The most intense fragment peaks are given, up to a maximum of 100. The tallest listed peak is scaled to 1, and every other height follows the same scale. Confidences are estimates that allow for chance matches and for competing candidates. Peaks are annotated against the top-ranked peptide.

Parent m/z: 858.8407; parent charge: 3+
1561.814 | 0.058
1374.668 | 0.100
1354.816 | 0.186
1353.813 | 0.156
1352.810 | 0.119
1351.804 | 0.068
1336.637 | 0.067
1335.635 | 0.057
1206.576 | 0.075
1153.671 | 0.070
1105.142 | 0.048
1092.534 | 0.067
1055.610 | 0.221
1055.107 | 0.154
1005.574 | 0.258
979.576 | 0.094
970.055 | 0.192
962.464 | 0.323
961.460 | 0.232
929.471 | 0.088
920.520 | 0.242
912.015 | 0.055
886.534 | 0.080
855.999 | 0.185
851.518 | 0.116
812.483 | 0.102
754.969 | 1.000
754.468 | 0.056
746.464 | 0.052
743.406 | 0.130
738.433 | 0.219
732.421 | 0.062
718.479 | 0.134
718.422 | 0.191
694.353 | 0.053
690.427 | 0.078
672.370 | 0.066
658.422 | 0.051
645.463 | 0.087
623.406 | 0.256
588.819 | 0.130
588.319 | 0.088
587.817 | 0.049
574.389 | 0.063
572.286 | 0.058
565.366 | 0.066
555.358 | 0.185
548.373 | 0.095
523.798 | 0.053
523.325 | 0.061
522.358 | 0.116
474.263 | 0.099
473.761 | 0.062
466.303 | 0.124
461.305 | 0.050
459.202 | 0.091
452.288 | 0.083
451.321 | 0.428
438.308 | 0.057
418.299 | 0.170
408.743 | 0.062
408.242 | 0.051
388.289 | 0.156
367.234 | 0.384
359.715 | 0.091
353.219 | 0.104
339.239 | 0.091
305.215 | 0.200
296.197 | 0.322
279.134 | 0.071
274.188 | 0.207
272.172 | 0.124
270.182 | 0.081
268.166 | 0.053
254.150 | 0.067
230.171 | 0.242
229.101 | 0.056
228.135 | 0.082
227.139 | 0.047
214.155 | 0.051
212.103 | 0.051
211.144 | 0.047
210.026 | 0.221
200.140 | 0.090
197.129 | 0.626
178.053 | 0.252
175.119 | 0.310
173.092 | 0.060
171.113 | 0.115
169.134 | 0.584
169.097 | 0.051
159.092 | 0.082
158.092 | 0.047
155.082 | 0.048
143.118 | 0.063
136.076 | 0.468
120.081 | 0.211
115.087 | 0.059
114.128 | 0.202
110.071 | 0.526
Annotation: 268.17 internal GIP | 270.18 b3 | 296.20 internal PVV | 305.22 intact tag | 339.24 a4 | 367.23 b4 | 438.31 a5 | 451.32 y1 | 466.30 b5 | 522.36 y2 | 565.37 b6 | 623.41 y3 | 658.42 internal PK[TMTpro]Q | 732.42 internal SDPK[TMTpro] | 738.43 y4 | 754.97 y8++ | 812.48 y9++ | 851.52 y5 | 856.00 y10++ | 886.53 internal PK[TMTpro]QLD | 912.02 y11-NH3++ | 920.52 y11++ | 970.06 y12++ | 979.58 y6 | 1005.57 y13++ | 1055.11 y14++ | 1055.61 y14++ M+1
Assignment: VGIPVVAVESDPK[TMTpro]QLDTAK[TMTpro]
Match confidence: high, 99%
Mods: a TMTpro tag on K13 and a TMTpro tag on K19 | Calculated monoisotopic mass: 2573.4925 Da | Error: +3.0 ppm | Matched intensity: 36% | Bonds covered: 15 of 18 | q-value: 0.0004 | Source protein: Peroxisomal bifunctional enzyme (Ehhadh, Q9DBM2) | Location: 317-335 | Order not shown by the fragments: V1-I3, P12-K13

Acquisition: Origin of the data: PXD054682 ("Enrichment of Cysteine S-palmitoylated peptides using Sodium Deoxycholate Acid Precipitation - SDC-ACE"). The study's record names Acyrthosiphon pisum and Mus musculus. Peptides were produced with trypsin as the protease. Fragmentation | HCD.